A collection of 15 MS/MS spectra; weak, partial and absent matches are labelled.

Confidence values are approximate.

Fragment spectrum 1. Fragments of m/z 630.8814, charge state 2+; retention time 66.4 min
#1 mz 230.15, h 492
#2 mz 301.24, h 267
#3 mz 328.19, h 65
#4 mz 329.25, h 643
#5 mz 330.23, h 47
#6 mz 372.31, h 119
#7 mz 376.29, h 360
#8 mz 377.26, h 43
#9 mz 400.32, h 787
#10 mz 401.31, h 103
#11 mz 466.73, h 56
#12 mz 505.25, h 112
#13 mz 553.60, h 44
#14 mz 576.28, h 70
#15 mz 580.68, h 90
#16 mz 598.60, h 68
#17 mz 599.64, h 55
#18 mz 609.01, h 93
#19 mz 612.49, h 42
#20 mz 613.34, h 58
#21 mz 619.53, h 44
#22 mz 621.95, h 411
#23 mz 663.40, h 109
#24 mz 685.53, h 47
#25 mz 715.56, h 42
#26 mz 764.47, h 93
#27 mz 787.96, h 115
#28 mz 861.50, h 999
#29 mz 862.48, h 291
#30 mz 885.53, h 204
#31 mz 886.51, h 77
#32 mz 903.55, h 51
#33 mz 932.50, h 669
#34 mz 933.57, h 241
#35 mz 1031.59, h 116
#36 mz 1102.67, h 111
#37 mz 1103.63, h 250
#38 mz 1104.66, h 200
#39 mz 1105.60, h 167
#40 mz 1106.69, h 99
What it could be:
  (tmt)-VAPTSAEK(tmt) | secure
Chemical formula: C50[13C]8H99N11[15N]2O17
Precursor neutral mass: 1259.748 Da
Residues the ladder does not order: none
What each peak is: 376.29 y1, 505.25 y2, 576.28 y3, 663.40 y4, 764.47 y5, 861.50 y6, 932.50 y7, 466.73 y7^2+, 329.25 b1, 400.32 b2, 685.53 b5, 885.53 b7, 301.24 a1, 372.31 a2, 621.95 parent-18^2+, 377.26 y1 M+1, 401.31 b2 M+1, 862.48 y6 M+1, 886.51 b7 M+1, 933.57 y7 M+1

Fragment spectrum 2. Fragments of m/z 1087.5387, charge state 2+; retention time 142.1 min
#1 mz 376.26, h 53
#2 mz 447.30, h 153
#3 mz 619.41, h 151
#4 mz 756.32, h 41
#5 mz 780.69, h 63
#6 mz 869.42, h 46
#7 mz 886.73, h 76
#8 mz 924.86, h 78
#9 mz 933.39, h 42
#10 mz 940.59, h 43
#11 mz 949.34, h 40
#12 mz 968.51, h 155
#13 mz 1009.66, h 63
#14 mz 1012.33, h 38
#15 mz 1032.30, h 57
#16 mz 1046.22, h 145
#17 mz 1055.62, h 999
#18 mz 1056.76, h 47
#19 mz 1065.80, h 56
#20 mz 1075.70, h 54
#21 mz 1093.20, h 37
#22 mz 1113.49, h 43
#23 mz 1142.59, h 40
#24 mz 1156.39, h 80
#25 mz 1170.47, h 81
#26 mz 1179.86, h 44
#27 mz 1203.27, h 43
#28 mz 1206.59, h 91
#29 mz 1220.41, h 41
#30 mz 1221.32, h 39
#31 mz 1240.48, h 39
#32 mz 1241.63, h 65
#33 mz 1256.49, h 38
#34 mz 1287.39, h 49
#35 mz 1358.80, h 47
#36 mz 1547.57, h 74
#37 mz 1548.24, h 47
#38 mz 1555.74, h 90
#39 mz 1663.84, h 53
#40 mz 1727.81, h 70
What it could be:
  (tmt)-AWM(ox)WLASDFSDGDAK(tmt) | probable
Chemical formula: C93[13C]8H146N20[15N]2O29S
Precursor neutral mass: 2173.063 Da
Residues the ladder does not order: A1-L5, S7-D8, F9-D11, G12-D13
What each peak is: 376.26 y1, 447.30 y2, 619.41 y4, 968.51 y7, 1170.47 y9, 1241.63 y10, 933.39 b5, 1206.59 b8, 1555.74 b11, 1727.81 b13

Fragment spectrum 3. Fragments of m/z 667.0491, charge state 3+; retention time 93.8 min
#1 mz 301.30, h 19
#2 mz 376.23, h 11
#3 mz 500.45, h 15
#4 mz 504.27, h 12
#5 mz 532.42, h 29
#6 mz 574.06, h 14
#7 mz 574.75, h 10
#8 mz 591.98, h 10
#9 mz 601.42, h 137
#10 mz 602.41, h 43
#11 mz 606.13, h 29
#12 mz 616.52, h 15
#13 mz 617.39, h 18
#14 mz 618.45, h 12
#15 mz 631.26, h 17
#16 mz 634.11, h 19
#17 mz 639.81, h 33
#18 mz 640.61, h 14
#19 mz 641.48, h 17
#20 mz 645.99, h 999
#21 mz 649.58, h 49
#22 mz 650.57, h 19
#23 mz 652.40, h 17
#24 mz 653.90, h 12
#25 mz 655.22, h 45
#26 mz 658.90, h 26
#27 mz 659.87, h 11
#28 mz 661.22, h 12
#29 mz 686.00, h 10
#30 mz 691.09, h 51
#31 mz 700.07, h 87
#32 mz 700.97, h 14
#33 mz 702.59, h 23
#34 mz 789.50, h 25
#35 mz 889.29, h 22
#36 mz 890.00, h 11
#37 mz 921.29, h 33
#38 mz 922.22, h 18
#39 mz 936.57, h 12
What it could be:
  (tmt)-MK(tmt)M(ox)PTFSTPGAK(tmt) | favoured
  (tmt)-M(ox)K(tmt)MPTFSTPGAK(tmt) | outside chance
The doubt is over which residue is modified.
Precursor neutral mass: 1998.125 Da
What each peak is (top candidate): 601.42 y4, 702.59 y5, 789.50 y6, 532.42 b5^2+, 606.13 b6^2+, 649.58 b7^2+, 700.07 b8^2+, 691.09 b8-18^2+, 602.41 y4 M+1

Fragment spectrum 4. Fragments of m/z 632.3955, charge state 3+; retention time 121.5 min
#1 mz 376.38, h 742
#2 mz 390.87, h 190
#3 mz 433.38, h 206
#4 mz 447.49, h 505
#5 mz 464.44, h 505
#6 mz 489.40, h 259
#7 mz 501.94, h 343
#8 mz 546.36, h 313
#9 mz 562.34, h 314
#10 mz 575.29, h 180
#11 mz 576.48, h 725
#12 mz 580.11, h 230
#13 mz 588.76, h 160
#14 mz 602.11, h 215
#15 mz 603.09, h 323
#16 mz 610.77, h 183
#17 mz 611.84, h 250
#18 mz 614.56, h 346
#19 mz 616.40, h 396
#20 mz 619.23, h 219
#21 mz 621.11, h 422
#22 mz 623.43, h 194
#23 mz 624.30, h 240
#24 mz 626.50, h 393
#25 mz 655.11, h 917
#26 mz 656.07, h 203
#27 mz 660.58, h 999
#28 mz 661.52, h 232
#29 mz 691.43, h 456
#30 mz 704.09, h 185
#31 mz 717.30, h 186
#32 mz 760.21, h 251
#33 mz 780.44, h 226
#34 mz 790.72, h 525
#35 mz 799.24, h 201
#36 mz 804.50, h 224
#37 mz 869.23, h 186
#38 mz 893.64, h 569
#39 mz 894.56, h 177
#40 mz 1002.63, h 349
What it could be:
  (tmt)-RSPPILPTLDSLK(tmt) | secure
Chemical formula: C81[13C]8H153N19[15N]2O23
Precursor neutral mass: 1894.165 Da
Residues the ladder does not order: R1-I5, P7-T8
What each peak is: 376.38 y1, 489.40 y2, 576.48 y3, 691.43 y4, 804.50 y5, 1002.63 y7, 501.94 y7^2+, 780.44 b5, 390.87 b5^2+, 893.64 b6, 447.49 b6^2+, 546.36 b8^2+, 603.09 b9^2+, 660.58 b10^2+, 704.09 b11^2+, 626.50 parent-18^3+, 894.56 b6 M+1

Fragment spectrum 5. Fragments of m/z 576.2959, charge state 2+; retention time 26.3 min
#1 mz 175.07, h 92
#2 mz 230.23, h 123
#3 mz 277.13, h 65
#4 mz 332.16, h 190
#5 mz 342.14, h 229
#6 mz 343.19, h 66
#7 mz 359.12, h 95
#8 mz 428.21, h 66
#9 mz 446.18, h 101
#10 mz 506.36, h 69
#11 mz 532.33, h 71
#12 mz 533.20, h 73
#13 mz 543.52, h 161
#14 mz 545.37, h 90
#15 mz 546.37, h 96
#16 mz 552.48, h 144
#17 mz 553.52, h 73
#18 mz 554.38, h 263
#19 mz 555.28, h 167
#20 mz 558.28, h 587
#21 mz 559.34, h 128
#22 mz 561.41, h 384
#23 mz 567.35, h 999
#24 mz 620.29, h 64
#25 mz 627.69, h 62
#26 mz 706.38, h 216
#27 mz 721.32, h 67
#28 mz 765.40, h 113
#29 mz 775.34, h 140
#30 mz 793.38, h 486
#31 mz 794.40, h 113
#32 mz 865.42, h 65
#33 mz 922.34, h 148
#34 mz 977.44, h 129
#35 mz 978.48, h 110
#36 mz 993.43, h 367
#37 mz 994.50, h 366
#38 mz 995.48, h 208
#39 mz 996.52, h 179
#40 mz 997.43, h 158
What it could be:
  (tmt)-GGSTSSSPSR | secure
Chemical formula: C42[13C]4H79N14[15N]O19
Precursor neutral mass: 1150.577 Da
Residues the ladder does not order: G2-S3, P8-S9
What each peak is: 175.07 y1, 359.12 y3, 446.18 y4, 533.20 y5, 620.29 y6, 721.32 y7, 865.42 y9, 532.33 b4, 706.38 b6, 793.38 b7, 977.44 b9, 342.14 y3-17, 428.21 y4-18, 775.34 b7-18, 765.40 a7, 567.35 parent-18^2+, 794.40 b7 M+1

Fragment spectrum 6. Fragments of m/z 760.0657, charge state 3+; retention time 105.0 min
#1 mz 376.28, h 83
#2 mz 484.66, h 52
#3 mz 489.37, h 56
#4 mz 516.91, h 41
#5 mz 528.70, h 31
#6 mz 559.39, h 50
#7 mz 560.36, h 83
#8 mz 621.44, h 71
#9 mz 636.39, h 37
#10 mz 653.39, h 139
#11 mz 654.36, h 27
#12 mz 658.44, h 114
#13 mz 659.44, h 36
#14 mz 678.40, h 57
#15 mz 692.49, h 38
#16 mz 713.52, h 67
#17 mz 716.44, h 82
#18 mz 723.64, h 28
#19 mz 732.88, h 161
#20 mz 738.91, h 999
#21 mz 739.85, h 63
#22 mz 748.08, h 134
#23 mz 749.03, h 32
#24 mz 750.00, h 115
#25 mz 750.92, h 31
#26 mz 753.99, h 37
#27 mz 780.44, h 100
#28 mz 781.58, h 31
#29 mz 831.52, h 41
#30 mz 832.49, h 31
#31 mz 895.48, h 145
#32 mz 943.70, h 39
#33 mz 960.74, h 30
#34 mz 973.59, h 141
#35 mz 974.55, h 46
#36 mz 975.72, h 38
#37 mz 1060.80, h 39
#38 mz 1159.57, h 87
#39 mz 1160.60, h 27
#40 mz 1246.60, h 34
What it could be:
  (tmt)-VMVVVTDGESHDGSM(ox)LK(tmt) | secure
Chemical formula: C91[13C]8H166N22[15N]2O32S2
Precursor neutral mass: 2277.175 Da
Residues the ladder does not order: V1-V3, V5-D7, G8-E9, G13-S14
What each peak is: 376.28 y1, 489.37 y2, 636.39 y3, 780.44 y5, 895.48 y6, 516.91 y7^2+, 560.36 y8^2+, 653.39 y10^2+, 559.39 b3, 658.44 b4, 973.59 b7, 1159.57 b9, 1246.60 b10, 692.49 b11^2+, 750.00 b12^2+, 659.44 b4 M+1, 781.58 y5 M+1, 974.55 b7 M+1, 1160.60 b9 M+1

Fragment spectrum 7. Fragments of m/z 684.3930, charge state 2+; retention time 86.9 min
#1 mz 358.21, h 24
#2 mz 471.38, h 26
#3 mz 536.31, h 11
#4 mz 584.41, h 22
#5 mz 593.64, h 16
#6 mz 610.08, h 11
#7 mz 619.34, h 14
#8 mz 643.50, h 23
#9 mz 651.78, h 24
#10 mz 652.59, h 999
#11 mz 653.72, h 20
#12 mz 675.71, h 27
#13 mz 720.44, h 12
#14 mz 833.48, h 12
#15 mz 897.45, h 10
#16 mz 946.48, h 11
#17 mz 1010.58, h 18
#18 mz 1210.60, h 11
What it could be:
  (tmt)-QILTM(ox)C(cam)K(tmt) | probable
Chemical formula: C53[13C]8H108N12[15N]2O16S2
Precursor neutral mass: 1366.771 Da
Residues the ladder does not order: T4-M5, C6-K7
What each peak is: 536.31 y2, 358.21 b1, 471.38 b2, 584.41 b3

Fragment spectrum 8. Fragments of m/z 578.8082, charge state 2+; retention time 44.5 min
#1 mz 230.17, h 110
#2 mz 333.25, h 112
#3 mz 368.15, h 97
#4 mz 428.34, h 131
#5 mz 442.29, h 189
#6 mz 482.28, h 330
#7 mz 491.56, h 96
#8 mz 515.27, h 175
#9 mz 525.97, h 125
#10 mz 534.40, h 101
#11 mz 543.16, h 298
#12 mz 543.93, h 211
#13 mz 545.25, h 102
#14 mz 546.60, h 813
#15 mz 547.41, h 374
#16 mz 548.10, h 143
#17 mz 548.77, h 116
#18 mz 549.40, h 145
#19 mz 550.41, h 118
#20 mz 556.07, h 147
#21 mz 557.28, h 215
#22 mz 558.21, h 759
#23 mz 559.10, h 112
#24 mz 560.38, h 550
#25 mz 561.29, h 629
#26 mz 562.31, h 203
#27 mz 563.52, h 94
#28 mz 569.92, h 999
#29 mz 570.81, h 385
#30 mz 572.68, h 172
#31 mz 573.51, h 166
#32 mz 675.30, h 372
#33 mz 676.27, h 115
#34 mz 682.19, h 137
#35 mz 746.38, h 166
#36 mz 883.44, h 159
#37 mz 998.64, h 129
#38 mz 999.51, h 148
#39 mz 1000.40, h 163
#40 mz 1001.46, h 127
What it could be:
  (tmt)-MNAEAHVR | secure
Chemical formula: C45[13C]4H82N15[15N]O14S
Precursor neutral mass: 1155.602 Da
Residues the ladder does not order: M1-E4, V7-R8
What each peak is: 482.28 y4, 675.30 b4, 746.38 b5, 883.44 b6, 442.29 b6^2+, 333.25 a1, 569.92 parent-18^2+, 676.27 b4 M+1

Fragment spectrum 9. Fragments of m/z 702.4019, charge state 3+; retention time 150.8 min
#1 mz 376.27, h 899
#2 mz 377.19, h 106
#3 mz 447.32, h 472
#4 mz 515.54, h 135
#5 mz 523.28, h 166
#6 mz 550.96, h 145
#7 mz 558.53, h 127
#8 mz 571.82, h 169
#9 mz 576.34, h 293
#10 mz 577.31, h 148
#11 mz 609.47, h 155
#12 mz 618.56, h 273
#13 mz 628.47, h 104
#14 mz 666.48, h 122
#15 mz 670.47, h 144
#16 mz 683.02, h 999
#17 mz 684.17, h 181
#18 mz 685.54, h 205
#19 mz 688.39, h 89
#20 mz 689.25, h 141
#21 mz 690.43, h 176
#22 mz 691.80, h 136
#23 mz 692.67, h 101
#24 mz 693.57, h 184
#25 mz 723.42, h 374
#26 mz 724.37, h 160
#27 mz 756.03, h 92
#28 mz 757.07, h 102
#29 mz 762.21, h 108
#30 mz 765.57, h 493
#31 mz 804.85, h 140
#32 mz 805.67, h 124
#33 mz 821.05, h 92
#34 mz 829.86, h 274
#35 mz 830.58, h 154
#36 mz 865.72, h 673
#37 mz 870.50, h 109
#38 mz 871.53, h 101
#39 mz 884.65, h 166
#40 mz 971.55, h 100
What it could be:
  (tmt)-VDLITLSYTFFEAK(tmt) | secure
Chemical formula: C95[13C]8H159N17[15N]2O27
Precursor neutral mass: 2104.184 Da
Residues the ladder does not order: V1-I4, T5-L6, S7-Y8
What each peak is: 376.27 y1, 447.32 y2, 576.34 y3, 723.42 y4, 870.50 y5, 971.55 y6, 670.47 b4, 884.65 b6, 618.56 b9^2+, 691.80 b10^2+, 765.57 b11^2+, 829.86 b12^2+, 865.72 b13^2+, 609.47 b9-18^2+, 683.02 b10-18^2+, 821.05 b12-18^2+, 377.19 y1 M+1, 577.31 y3 M+1, 724.37 y4 M+1

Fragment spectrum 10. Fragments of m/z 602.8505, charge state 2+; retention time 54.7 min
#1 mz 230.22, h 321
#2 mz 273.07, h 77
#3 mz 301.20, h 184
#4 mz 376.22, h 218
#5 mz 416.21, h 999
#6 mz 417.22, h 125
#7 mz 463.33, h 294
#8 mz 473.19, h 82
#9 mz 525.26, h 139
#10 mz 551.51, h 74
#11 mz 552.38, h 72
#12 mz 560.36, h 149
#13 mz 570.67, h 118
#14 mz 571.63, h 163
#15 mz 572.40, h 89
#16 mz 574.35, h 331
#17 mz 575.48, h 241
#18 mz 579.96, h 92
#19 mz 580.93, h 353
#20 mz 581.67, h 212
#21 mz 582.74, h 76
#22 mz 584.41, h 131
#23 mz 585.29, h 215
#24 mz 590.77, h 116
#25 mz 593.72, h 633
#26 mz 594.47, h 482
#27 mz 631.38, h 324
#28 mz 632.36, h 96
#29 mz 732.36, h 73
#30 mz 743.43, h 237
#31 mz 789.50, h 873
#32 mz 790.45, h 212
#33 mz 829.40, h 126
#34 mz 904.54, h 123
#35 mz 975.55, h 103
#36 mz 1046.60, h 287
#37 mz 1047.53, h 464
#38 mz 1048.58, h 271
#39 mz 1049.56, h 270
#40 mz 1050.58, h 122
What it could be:
  (tmt)-ADGTGPTK(tmt) | secure
Chemical formula: C46[13C]8H91N11[15N]2O17
Precursor neutral mass: 1203.686 Da
Residues the ladder does not order: P6-T7
What each peak is: 376.22 y1, 574.35 y3, 631.38 y4, 732.36 y5, 789.50 y6, 904.54 y7, 301.20 b1, 416.21 b2, 473.19 b3, 829.40 b7, 273.07 a1, 593.72 parent-18^2+, 417.22 b2 M+1, 632.36 y4 M+1, 790.45 y6 M+1

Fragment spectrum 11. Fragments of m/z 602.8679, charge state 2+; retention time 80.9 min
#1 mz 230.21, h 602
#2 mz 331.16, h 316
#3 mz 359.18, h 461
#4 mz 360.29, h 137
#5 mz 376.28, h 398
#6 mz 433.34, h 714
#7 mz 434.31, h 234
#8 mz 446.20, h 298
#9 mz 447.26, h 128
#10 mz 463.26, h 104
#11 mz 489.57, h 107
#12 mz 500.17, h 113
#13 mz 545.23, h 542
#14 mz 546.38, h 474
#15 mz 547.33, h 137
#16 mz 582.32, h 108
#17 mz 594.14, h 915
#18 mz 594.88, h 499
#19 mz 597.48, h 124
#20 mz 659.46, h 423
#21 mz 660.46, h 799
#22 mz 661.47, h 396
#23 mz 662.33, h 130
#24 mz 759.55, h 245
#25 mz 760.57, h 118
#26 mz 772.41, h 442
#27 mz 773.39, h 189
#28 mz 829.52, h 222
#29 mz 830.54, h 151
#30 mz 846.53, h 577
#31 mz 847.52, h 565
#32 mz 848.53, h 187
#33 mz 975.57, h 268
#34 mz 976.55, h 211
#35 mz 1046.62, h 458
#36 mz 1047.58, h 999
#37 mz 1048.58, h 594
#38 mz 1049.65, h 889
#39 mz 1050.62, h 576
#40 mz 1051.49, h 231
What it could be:
  (tmt)-ESVNLGK(tmt) | secure
Chemical formula: C47[13C]8H95N11[15N]2O16
Precursor neutral mass: 1203.721 Da
Residues the ladder does not order: none
What each peak is: 376.28 y1, 433.34 y2, 660.46 y4, 759.55 y5, 846.53 y6, 359.18 b1, 446.20 b2, 545.23 b3, 659.46 b4, 772.41 b5, 331.16 a1, 829.52 b6 or y6-17, 594.14 parent-18^2+, 360.29 b1 M+1, 434.31 y2 M+1, 661.47 y4 M+1, 760.57 y5 M+1, 773.39 b5 M+1

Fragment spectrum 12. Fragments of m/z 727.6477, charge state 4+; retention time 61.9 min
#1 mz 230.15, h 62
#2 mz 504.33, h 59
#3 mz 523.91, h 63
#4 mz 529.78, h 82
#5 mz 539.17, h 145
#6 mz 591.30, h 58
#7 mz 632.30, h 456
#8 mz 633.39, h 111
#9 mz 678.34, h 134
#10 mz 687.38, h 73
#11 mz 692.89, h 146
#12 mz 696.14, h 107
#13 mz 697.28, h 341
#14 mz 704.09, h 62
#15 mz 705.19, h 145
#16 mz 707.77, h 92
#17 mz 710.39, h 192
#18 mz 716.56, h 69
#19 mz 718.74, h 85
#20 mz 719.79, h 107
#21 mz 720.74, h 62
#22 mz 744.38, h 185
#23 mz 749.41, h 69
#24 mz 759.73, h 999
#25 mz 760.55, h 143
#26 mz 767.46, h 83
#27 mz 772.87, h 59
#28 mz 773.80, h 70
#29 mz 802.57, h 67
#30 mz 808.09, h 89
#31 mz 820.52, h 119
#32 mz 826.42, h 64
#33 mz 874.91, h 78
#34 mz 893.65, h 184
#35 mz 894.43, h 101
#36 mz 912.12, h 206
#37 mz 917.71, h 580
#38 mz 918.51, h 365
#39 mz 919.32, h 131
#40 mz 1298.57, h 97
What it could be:
  (tmt)-GETDGK(tmt)NPK(tmt)PC(cam)SEAASSQK(tmt) | secure
Chemical formula: C111[13C]16H211N29[15N]4O41S
Precursor neutral mass: 2906.562 Da
Residues the ladder does not order: G1-D4, G5-K6, N7-P8, P10-E13, Q18-K19
What each peak is: 504.33 y2, 591.30 y3, 678.34 y4, 749.41 y5, 820.52 y6, 826.42 y11^2+, 759.73 y15^3+, 632.30 b4, 523.91 b6^2+, 808.09 b9^2+, 539.17 b9^3+, 744.38 b15^3+, 802.57 y6-18, 633.39 b4 M+1

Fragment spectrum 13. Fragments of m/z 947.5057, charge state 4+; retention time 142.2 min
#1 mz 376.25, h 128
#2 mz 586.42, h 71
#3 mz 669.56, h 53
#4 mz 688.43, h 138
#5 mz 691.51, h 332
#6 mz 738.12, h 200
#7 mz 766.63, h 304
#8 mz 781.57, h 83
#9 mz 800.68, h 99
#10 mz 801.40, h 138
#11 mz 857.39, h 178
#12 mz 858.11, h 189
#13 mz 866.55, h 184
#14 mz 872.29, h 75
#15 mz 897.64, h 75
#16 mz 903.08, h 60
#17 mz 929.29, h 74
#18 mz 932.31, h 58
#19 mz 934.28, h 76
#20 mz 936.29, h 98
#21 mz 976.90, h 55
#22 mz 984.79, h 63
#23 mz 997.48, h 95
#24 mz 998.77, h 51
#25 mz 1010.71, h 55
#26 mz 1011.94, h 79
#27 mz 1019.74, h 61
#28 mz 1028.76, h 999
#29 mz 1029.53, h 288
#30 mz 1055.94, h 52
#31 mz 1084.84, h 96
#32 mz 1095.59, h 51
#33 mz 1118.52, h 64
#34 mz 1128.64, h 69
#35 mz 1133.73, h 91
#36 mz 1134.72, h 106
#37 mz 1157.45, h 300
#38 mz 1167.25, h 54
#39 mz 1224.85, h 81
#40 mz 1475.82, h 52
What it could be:
  (tmt)-DYVNSLLVQGGVGSLPGTSNSMPPLDVENIQK(tmt) | probable
Chemical formula: C160[13C]8H274N40[15N]2O54S
Precursor neutral mass: 3785.994 Da
Residues the ladder does not order: D1-V8, Q9-G11, P16-S19, S21-M22, P23-Q31
What each peak is: 376.25 y1, 691.51 y10^2+, 800.68 y12^2+, 857.39 y13^2+, 1028.76 y17^2+, 1084.84 y18^2+, 1128.64 y19^2+, 1157.45 y20^2+, 1133.73 b8, 688.43 b11^2+, 738.12 b12^2+, 766.63 b13^2+, 866.55 b15^2+, 1019.74 y17-18^2+

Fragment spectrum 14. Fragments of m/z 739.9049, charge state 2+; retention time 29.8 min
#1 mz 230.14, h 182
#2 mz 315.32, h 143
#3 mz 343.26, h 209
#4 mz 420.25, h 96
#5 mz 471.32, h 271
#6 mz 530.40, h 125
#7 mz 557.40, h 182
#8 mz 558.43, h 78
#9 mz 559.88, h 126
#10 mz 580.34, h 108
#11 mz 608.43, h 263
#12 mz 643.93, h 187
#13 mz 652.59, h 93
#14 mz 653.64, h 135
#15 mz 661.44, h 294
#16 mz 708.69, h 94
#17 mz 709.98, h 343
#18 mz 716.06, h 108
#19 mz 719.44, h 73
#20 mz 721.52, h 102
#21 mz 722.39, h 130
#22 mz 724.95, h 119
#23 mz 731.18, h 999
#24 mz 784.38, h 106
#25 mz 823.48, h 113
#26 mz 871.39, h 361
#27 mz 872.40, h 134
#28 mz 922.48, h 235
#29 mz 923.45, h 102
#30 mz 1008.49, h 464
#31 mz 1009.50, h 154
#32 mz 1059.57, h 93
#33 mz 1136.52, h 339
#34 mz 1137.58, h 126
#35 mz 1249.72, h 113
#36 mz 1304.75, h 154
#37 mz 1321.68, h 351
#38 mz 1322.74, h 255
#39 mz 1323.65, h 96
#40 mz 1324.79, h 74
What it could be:
  (tmt)-LQHSQVHSSAR | secure
Chemical formula: C59[13C]4H104N21[15N]O19
Precursor neutral mass: 1477.795 Da
Residues the ladder does not order: S8-A10
What each peak is: 420.25 y4, 557.40 y5, 784.38 y7, 871.39 y8, 1008.49 y9, 1136.52 y10, 343.26 b1, 471.32 b2, 608.43 b3, 823.48 b5, 922.48 b6, 1059.57 b7, 530.40 b7^2+, 1304.75 b10, 559.88 y10-18^2+, 315.32 a1, 580.34 a3, 731.18 parent-18^2+, 558.43 y5 M+1, 872.40 y8 M+1, 923.45 b6 M+1, 1009.50 y9 M+1, 1137.58 y10 M+1

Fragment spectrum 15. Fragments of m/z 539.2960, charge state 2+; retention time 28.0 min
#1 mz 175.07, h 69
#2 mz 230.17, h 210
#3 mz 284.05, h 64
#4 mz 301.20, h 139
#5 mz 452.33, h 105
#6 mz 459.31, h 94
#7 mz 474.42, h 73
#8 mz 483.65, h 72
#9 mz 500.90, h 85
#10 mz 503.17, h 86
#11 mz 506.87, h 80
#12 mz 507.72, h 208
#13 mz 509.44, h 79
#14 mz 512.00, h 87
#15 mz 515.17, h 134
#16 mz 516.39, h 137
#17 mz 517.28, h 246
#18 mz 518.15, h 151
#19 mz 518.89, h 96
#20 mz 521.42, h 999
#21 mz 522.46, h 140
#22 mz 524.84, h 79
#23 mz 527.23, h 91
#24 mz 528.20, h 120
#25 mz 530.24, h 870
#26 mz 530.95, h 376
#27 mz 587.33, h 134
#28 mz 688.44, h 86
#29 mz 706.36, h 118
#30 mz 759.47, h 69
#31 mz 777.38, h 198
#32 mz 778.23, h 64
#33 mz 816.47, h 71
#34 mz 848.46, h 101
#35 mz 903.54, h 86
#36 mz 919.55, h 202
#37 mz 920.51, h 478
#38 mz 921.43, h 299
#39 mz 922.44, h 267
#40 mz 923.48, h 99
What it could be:
  (tmt)-AASQTAGSR | secure
Chemical formula: C40[13C]4H77N14[15N]O16
Precursor neutral mass: 1076.577 Da
Residues the ladder does not order: none
What each peak is: 175.07 y1, 706.36 y7, 777.38 y8, 301.20 b1, 459.31 b3, 587.33 b4, 688.44 b5, 759.47 b6, 816.47 b7, 903.54 b8, 530.24 parent-18^2+, 778.23 y8 M+1

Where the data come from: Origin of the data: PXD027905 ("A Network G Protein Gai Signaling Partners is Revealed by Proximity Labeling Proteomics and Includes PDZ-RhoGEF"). This one is from Homo sapiens. Digest: trypsin. Tandem mass spectra were obtained on Orbitrap Fusion by means of CID fragmentation. MS2 resolution: low (0.5 m/z tolerance).